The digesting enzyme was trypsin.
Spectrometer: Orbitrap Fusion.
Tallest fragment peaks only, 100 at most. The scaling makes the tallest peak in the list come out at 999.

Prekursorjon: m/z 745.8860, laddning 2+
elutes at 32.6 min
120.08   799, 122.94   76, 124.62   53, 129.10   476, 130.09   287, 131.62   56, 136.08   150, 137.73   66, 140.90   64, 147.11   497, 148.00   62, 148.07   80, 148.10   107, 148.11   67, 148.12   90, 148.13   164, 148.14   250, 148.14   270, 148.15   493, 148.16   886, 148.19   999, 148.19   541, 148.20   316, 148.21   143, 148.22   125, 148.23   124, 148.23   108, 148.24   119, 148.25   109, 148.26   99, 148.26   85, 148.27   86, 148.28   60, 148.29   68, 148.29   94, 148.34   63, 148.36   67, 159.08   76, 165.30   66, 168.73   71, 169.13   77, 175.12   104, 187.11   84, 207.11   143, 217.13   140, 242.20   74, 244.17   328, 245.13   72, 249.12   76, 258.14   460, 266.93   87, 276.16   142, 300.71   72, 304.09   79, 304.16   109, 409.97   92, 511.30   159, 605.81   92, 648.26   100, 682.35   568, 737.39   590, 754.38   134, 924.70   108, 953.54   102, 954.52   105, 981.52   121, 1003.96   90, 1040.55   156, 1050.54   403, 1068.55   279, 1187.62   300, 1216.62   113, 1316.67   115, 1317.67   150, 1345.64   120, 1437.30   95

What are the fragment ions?
120.08: imm(F), 129.10: y1-H2O+, 130.09: y1-NH3+, 147.11: y1+, 159.08: b2+, 258.14: y2-H2O+, 276.16: y2+, 511.30: b5+, 737.39: b7+, 754.38: y6+, 981.52: b9+, 1050.54: b10-H2O+, 1068.55: b10+

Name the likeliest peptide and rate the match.
TGPVRPEPFSFEK
Probability: 0.99

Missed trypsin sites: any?
None.

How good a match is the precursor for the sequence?
Referenced to the computed m/z of 745.8855, the error is +0.6 ppm.